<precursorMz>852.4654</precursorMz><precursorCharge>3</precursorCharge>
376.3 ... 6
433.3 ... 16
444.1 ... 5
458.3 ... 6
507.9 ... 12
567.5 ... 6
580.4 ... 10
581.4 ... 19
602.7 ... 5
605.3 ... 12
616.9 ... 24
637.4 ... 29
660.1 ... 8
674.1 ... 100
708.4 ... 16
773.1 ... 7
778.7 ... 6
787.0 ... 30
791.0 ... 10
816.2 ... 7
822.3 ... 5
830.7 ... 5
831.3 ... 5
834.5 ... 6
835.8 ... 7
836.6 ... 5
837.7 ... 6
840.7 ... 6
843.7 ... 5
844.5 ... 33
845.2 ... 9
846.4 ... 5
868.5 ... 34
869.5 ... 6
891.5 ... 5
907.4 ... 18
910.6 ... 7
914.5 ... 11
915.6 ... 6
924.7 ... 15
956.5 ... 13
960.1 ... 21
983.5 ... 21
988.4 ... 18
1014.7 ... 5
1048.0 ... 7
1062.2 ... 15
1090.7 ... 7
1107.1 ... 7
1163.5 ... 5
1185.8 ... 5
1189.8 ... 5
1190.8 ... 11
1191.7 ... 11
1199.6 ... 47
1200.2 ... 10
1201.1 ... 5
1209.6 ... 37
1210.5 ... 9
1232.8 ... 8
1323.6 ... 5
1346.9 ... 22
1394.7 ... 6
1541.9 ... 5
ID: [TMT6plex]-LTNK[TMT6plex]VFANPEDC[Carbamidomethyl]AGFGK[TMT6plex] - secure, 99%
Modifications: a TMT 6/10/11-plex tag on the N-terminus, a TMT 6/10/11-plex tag on K4, carbamidomethylation on C12 and a TMT 6/10/11-plex tag on K17
Calculated monoisotopic mass: 2554.3822 Da
Matched intensity: 66%
Protein: Microsomal glutathione S-transferase 1 (Mgst1, P08011)
Location: 39-55
Neutral mass: 2554.374 Da
Residues the ladder does not order: T2-K4, P9-E10
What each peak is:
376.3 ... 6 = y(1)
433.3 ... 16 = y(2)
444.1 ... 5 = ?
458.3 ... 6 = b(4)^2+
507.9 ... 12 = b(5)^2+
567.5 ... 6 = ?
580.4 ... 10 = y(3)
581.4 ... 19 = b(6)^2+
602.7 ... 5 = ?
605.3 ... 12 = y(9)^2+
616.9 ... 24 = b(7)^2+
637.4 ... 29 = y(4)
660.1 ... 8 = ?
674.1 ... 100 = b(8)^2+
708.4 ... 16 = y(5)
773.1 ... 7 = ?
778.7 ... 6 = ?
787.0 ... 30 = b(10)^2+
791.0 ... 10 = ?
816.2 ... 7 = ?
822.3 ... 5 = ?
830.7 ... 5 = ?
831.3 ... 5 = ?
834.5 ... 6 = ?
835.8 ... 7 = ?
836.6 ... 5 = ?
837.7 ... 6 = ?
840.7 ... 6 = ?
843.7 ... 5 = ?
844.5 ... 33 = b(11)^2+
845.2 ... 9 = ?
846.4 ... 5 = ?
868.5 ... 34 = y(6)
869.5 ... 6 = y(6) 13C
891.5 ... 5 = ?
907.4 ... 18 = ?
910.6 ... 7 = ?
914.5 ... 11 = ?
915.6 ... 6 = ?
924.7 ... 15 = b(12)^2+
956.5 ... 13 = ?
960.1 ... 21 = b(13)^2+
983.5 ... 21 = y(7)
988.4 ... 18 = b(14)^2+
1014.7 ... 5 = b(5)
1048.0 ... 7 = ?
1062.2 ... 15 = b(15)^2+
1090.7 ... 7 = b(16)^2+
1107.1 ... 7 = y(16)^2+
1163.5 ... 5 = ?
1185.8 ... 5 = ?
1189.8 ... 5 = ?
1190.8 ... 11 = ?
1191.7 ... 11 = ?
1199.6 ... 47 = ?
1200.2 ... 10 = ?
1201.1 ... 5 = ?
1209.6 ... 37 = y(9)
1210.5 ... 9 = y(9) 13C
1232.8 ... 8 = b(7)
1323.6 ... 5 = y(10)
1346.9 ... 22 = b(8)
1394.7 ... 6 = y(11)
1541.9 ... 5 = ?

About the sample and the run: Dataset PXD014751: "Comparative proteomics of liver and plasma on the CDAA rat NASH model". Organism of origin: Rattus norvegicus. Conditions of this sample: strain: Han Wistar (RjHan:WI); time: 12 weeks on diet; diet: CDAA and CSAA animals mixed in one TMT plex. Proteolysis: trypsin. Note that the data were acquired on Orbitrap Fusion Lumos with CID fragmentation. The fragment scans are low resolution (about ±0.5 m/z).